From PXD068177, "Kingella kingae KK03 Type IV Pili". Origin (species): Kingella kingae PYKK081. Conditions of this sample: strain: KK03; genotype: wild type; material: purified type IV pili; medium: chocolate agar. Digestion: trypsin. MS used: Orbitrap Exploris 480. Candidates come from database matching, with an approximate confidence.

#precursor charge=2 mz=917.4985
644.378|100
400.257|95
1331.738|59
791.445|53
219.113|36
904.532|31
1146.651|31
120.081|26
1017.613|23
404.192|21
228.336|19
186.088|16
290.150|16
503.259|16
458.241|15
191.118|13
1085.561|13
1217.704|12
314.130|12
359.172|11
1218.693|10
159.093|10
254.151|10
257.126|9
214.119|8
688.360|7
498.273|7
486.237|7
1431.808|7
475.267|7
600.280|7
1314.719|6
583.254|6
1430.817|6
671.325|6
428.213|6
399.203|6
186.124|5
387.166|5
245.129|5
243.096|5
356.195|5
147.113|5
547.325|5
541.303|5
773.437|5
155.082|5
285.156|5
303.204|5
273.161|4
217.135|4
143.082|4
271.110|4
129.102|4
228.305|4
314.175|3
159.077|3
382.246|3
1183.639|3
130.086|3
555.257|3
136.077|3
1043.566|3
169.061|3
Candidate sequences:
1. FAANVNAELLFPFPGVK [near certain, 99%]
Theoretical neutral mass: 1832.9825 Da
Protein: Outer membrane protein assembly factor BamA (bamA, A0AAX2J2Y1)
Protein positions: 732-748
Protein's organism: Kingella kingae
Observed mass: 1832.982 Da
Assignments: y1 at 147.113, y3 at 303.204, y4 at 400.257, y5 at 547.325, y6 at 644.378, y7 at 791.445, y8 at 904.532, y9 at 1017.613, y10 at 1146.651, y11 at 1217.704, y12 at 1331.738, y13 at 1430.817, b2 at 219.113, b3 at 290.150, b4 at 404.192, b5 at 503.259, b10 at 1043.566, y1-H2O at 129.102, y1-NH3 at 130.086, y4-H2O at 382.246, y12-NH3 at 1314.719, b4-NH3 at 387.166, b5-NH3 at 486.237, b6-NH3 at 600.280, b7-NH3 at 671.325, a2 at 191.118, a5 at 475.267, int AA at 143.082, int PG at 155.082, int AN at 186.088, int NV-CO at 186.124, int NV at 214.119, int FP-CO at 217.135, int FP at 245.129, int PGV at 254.151, int AAN at 257.126, int ANV at 285.156, int AANV at 356.195, int PFPG at 399.203, int NAEL at 428.213, int PFPGV at 498.273, imm(F) at 120.081